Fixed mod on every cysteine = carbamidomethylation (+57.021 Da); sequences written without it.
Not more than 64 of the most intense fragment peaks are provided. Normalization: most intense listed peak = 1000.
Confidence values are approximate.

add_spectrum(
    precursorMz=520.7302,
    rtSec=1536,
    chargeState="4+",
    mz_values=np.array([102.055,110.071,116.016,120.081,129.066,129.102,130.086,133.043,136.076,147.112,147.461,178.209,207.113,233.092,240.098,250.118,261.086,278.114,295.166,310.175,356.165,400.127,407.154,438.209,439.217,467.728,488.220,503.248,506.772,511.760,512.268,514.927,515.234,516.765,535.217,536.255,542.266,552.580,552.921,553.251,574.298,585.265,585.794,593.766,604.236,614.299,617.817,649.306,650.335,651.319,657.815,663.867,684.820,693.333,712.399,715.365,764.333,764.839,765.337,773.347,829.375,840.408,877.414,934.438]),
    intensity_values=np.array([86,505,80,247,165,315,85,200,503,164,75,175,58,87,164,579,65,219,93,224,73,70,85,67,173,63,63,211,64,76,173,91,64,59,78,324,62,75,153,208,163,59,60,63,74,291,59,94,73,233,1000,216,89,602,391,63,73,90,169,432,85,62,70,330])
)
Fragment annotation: {"147.112": "y1+", "310.175": "y2+", "651.319": "y5+", "877.414": "y7+", "439.217": "y7++", "934.438": "y8+", "467.728": "y8++", "536.255": "y9++", "585.794": "y10++", "614.299": "y11++", "657.815": "y12++", "693.333": "y13++", "773.347": "y14++", "278.114": "b2+", "407.154": "b3+", "535.217": "b4+", "129.102": "y1-H2O+", "130.086": "y1-NH3+", "649.306": "y12-NH3++", "684.820": "y13-NH3++", "764.333": "y14-H2O++", "764.839": "y14-NH3++", "261.086": "b2-NH3+", "250.118": "a2+", "102.055": "imm E", "110.071": "imm H", "120.081": "imm F", "133.043": "imm C(cam)", "136.076": "imm Y"}
Best hit: NYEQCASGVHGPEGFHYK - 99%
Mods: only the fixed ones
Molecular formula: C91H126N26O29S
Calculated monoisotopic mass: 2078.8905 Da
Error: +0.6 ppm
Bonds covered: 13 of 17
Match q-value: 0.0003
Order not shown by the fragments: N1-Y2, P12-E13, G14-H16

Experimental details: The sample: run type: standard; material: synthetic tryptic peptide pool. Measured on Orbitrap Fusion ETD (HCD). The peptides are synthetic standards.